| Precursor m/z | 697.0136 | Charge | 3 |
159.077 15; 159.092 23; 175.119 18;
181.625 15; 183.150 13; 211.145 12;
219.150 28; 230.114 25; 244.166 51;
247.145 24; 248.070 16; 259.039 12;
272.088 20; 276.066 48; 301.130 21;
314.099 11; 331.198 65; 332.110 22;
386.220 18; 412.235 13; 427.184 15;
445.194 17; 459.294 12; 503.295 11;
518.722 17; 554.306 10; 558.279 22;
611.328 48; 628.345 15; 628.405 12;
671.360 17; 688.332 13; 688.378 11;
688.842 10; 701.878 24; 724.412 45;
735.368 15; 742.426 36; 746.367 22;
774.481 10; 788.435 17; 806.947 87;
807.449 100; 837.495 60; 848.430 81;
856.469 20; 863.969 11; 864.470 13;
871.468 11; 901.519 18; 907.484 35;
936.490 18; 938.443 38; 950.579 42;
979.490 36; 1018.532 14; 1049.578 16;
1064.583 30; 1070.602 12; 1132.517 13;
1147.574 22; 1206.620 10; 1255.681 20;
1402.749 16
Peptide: DC(+57.02)SNPLFGQTLNPWKPSK (prob. 99%)
Mods: carbamidomethylation on C2
Mass error: +4.4 ppm
Matched intensity: 38%
Cleavages seen: 10 of 17
Protein: Fatty-acid amide hydrolase 1 (Faah, G3GYM8)
Protein positions: 195-212
Species: Cricetulus griseus
Precursor neutral mass: 2088.019 Da
Fragment ions:
331.198 → y3
459.294 → y4
742.426 → y6
856.469 → y7
1070.602 → y9
1255.681 → y11
628.345 → y11 2+
1402.749 → y12
701.878 → y12 2+
806.947 → y14 2+
863.969 → y15 2+
907.484 → y16 2+
276.066 → b2
724.412 → y6-H2O
248.070 → a2
412.235 → int PWK
159.092 → imm(W)
807.449 → y14 2+ 13C
864.470 → y15 2+ 13C

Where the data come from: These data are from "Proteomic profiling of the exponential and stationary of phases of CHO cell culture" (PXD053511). Organism(s): Cricetulus griseus. The sample: strain: CHO-K1GS (non-antibody producing); material: cell pellet; medium: CD FortiCHO with 4 mM L-glutamine; treatment: cycloheximide before harvest; dose: 100 µg/ml for 5 min; time: 96 h (exponential phase). The peptides come from proteins digested with trypsin. Spectra from Orbitrap Eclipse, fragmentation method HCD.